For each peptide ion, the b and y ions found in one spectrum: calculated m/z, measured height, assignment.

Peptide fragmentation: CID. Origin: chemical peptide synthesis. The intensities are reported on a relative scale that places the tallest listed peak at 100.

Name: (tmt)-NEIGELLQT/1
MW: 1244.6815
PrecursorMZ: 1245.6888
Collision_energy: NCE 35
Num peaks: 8
473.256 15 b2+
586.340 18 b3+
643.361 9 b4+
772.404 53 b5+
773.440 2 y7+
885.488 69 b6+
998.572 84 b7+
1126.631 100 b8+

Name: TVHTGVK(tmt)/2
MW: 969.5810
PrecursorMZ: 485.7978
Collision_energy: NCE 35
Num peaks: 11
338.182 21 b3+
376.276 75 y1+
385.740 100 y5++
435.274 3 y6++
439.230 16 b4+
475.344 9 y2+
496.251 4 b5+
532.366 35 y3+
595.320 14 b6+
633.413 43 y4+
770.472 4 y5+

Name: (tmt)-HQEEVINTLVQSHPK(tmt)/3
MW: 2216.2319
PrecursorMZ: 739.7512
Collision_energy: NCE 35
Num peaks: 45
248.147 1 b2++
305.697 4 y3++
312.669 2 b3++
349.213 2 y4++
367.229 4 b1+
376.276 18 y1+
377.190 11 b4++
413.243 3 y5++
426.724 16 b5++
462.777 6 y6++
473.328 100 y2+
483.266 6 b6++
495.288 3 b2+
519.319 1 y7++
540.288 14 b7++
569.843 3 y8++
590.812 35 b8++
610.387 12 y3+
624.330 9 b3+
626.864 4 y9++
647.354 7 b9++
683.406 4 y10++
696.888 6 b10++
697.419 28 y4+
732.940 1 y11++
753.373 7 b4+
760.917 2 b11++
797.462 5 y12++
804.433 8 b12++
825.478 11 y5+
852.441 12 b5+
872.963 15 b13++
921.489 2 b14++
924.546 11 y6+
926.012 11 y14++
965.525 13 b6+
1037.630 3 y7+
1079.568 4 b7+
1138.678 2 y8+
1180.616 3 b8+
1252.721 2 y9+
1293.700 4 b9+
1392.768 6 b10+
1520.827 2 b11+
1607.859 1 b12+

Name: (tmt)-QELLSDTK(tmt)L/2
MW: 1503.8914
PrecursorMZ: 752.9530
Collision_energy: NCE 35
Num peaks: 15
358.229 17 b1+
487.271 36 b2+
489.360 9 y2+
590.407 100 y3+
600.355 34 b3+
687.406 43 b8++
705.434 12 y4+
713.440 33 b4+
792.466 33 y5+
800.472 9 b5+
905.551 28 y6+
915.498 94 b6+
1016.546 5 b7+
1018.635 30 y7+
1147.677 20 y8+

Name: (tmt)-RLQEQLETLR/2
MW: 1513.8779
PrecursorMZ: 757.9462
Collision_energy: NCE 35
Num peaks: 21
288.203 7 y2+
386.271 32 b1+
389.251 75 y3+
442.761 14 b5++
499.355 23 b2+
518.293 7 y4+
563.825 57 b7++
565.314 2 y9++
614.348 53 b8++
627.414 49 b3+
631.377 12 y5+
670.890 74 b9++
759.436 14 y6+
884.515 14 b5+
888.479 11 y7+
997.599 18 b6+
1016.537 20 y8+
1126.642 100 b7+
1129.621 81 y9+
1227.689 18 b8+
1340.774 72 b9+

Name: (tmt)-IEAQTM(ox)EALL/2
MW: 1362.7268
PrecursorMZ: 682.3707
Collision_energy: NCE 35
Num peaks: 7
245.186 12 y2+
343.254 12 b1+
472.297 37 b2+
671.393 25 b4+
772.440 12 b5+
919.476 25 b6+
1119.555 100 b8+

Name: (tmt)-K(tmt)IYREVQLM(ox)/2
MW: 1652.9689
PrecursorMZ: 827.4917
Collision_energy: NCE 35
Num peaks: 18
279.137 1 y2+
506.264 1 y4+
510.342 4 b4++
574.863 14 b5++
587.428 12 b1+
624.397 15 b6++
688.427 60 b7++
700.512 6 b2+
744.969 100 b8++
791.408 7 y6+
863.576 4 b3+
954.471 4 y7+
1019.677 4 b4+
1067.555 6 y8+
1148.719 3 b5+
1247.788 7 b6+
1375.846 5 b7+
1488.930 3 b8+

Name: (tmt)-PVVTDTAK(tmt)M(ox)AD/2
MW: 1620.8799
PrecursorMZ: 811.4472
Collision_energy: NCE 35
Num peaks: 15
426.291 5 b2+
525.360 5 b3+
626.407 2 b4+
635.892 9 b8++
648.339 2 y10++
709.375 4 y4+
741.434 16 b5+
744.928 10 b10++
780.412 100 y5+
842.482 2 b6+
881.460 8 y6+
913.519 2 b7+
996.487 1 y7+
1097.535 4 y8+
1196.603 2 y9+

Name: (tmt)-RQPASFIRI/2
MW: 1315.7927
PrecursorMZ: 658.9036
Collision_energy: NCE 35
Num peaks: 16
288.203 2 y2+
385.230 4 b5++
386.271 27 b1+
458.764 7 b6++
514.330 11 b2+
515.306 16 b7++
548.355 2 y4+
593.356 100 b8++
611.383 2 b3+
635.388 7 y5+
682.420 2 b4+
769.452 2 b5+
803.477 27 y7+
916.520 5 b6+
931.536 39 y8+
1029.604 14 b7+

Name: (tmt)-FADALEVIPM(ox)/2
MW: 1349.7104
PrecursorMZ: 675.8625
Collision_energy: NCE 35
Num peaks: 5
263.106 54 y2+
376.190 5 y3+
876.466 3 b6+
975.535 9 b7+
1088.619 100 b8+

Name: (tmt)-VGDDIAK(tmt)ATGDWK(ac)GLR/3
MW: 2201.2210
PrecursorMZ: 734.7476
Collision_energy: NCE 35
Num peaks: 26
329.239 4 b1+
345.224 2 y3+
386.260 2 b2+
501.287 33 b3+
515.330 2 y4+
579.350 17 b7++
614.869 13 b8++
616.314 44 b4+
665.393 7 b9++
693.903 5 b10++
701.409 92 y5+
737.422 1 y11++
751.417 100 b11++
793.964 53 y12++
800.435 6 b6+
816.436 3 y6+
844.456 7 b12++
851.478 52 y13++
873.458 7 y7+
908.991 3 y14++
929.509 15 b13++
937.502 29 y15++
958.020 18 b14++
974.505 9 y8+
1014.562 21 b15++
1045.542 10 y9+

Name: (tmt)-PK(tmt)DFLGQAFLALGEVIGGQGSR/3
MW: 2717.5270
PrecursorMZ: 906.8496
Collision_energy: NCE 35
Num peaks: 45
319.172 2 y3+
400.258 20 b3++
447.231 2 y4+
473.792 3 b4++
504.252 14 y5+
530.334 4 b5++
558.845 2 b6++
561.274 38 y6+
622.874 23 b7++
658.392 53 b8++
674.358 29 y7+
684.481 1 b2+
731.927 44 b9++
773.426 18 y8+
788.469 100 b10++
799.508 9 b3+
801.934 1 y16++
823.987 76 b11++
880.529 41 b12++
909.040 3 b13++
946.576 1 b4+
959.490 73 y10+
960.521 34 y19++
973.561 22 b14++
1023.095 49 b15++
1059.660 4 b5+
1072.575 30 y11+
1079.637 55 b16++
1108.148 29 b17++
1116.682 2 b6+
1136.659 7 b18++
1143.612 29 y12+
1200.688 15 b19++
1229.199 5 b20++
1244.740 3 b7+
1256.696 12 y13+
1272.715 6 b21++
1315.777 3 b8+
1403.764 7 y14+
1462.846 2 b9+
1474.801 3 y15+
1575.930 2 b10+
1646.967 1 b11+
1659.881 1 y17+
1920.034 4 y19+

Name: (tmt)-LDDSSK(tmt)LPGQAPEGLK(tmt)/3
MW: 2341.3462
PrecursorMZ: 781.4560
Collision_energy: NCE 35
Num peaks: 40
273.694 2 y3++
343.254 6 b1+
376.276 24 y1+
386.742 3 y5++
422.260 2 y6++
458.281 23 b2+
489.360 6 y2+
514.801 1 y8++
546.381 26 y3+
552.819 26 b6++
563.327 7 y9++
573.308 47 b3+
609.361 57 b7++
619.869 2 y10++
657.887 9 b8++
660.340 4 b4+
675.424 6 y4+
686.398 12 b9++
747.372 12 b5+
750.427 100 b10++
785.946 3 b11++
798.498 6 y11++
834.472 3 b12++
842.014 10 y12++
843.514 29 y6+
885.530 79 y13++
898.993 17 b13++
927.504 9 b14++
943.043 37 y14++
971.572 5 y7+
984.046 17 b15++
1000.557 15 y15++
1028.594 7 y8+
1104.630 6 b6+
1125.646 47 y9+
1217.714 20 b7+
1238.731 4 y10+
1371.788 1 b9+
1499.847 1 b10+
1570.884 5 b11+

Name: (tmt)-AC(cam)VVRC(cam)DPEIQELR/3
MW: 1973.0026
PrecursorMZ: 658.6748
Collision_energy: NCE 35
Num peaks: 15
288.203 9 y2+
408.242 3 b5++
461.238 1 b2+
488.257 2 b6++
500.259 1 y8++
545.304 100 y4+
560.306 4 b3+
659.375 1 b4+
715.360 2 b10++
779.389 7 b11++
837.409 1 y13++
843.911 32 b12++
884.484 62 y7+
900.453 4 b13++
1090.533 2 b7+